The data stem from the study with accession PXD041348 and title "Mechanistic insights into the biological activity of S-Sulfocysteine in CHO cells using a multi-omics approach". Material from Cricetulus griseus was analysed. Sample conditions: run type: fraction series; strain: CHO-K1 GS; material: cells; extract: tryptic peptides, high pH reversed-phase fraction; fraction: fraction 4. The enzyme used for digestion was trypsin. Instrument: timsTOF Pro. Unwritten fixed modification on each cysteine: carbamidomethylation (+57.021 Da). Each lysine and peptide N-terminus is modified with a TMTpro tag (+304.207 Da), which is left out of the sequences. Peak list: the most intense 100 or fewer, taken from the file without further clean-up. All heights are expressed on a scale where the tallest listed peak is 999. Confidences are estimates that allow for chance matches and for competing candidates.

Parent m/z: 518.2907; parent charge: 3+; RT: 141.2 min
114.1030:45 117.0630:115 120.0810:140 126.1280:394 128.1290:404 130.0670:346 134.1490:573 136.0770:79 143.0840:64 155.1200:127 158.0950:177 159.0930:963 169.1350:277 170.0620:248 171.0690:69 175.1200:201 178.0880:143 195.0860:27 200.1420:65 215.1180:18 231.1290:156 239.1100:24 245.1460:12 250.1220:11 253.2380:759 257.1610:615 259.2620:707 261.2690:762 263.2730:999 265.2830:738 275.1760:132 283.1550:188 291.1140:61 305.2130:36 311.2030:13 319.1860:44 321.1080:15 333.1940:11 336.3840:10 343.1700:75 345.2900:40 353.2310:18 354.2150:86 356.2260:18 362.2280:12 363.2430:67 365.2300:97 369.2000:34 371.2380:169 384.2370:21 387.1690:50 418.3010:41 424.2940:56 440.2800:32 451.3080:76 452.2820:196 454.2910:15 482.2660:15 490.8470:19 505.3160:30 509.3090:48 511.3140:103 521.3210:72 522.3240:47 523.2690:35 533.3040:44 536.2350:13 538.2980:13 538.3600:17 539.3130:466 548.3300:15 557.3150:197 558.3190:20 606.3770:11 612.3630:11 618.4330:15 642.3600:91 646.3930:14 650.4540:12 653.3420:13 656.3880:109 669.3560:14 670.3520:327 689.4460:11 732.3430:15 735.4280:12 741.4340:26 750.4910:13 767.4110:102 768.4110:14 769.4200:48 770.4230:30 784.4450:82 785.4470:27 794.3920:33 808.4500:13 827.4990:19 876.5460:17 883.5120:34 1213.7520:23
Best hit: FSMVQVWPVR
Posterior probability: 99%
Formula: C67[13C]7H114N16[15N]2O16S | Theoretical neutral mass: 1551.8556 Da | Matched intensity: 43% | Bond coverage: 8 of 9 | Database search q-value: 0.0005 | Protein: V-type proton ATPase catalytic subunit A (Atp6v1a, G3H066) | Location: 203-212 | Organism: Cricetulus griseus | Residues whose order the peaks leave open: P8-V9
Peak identities: y1 175.1200, y3 371.2380, y4 557.3150, y5 656.3880, y6 784.4450, y7 883.5120, b1 452.2820, b2 539.3130, b3 670.3520, b4 769.4200, y1-NH3 158.0950, y2-NH3 257.1610, y3-H2O 353.2310, y3-NH3 354.2150, y6-NH3 767.4110, a2 511.3140, a3 642.3600, imm(F) 120.0810, imm(W) 159.0930, whole tag 305.2130, reporter 126.1280, reporter 128.1290, reporter 134.1490, y4 M+1 558.3190, y6-NH3 M+1 768.4110, b4 M+1 770.4230, y6 M+1 785.4470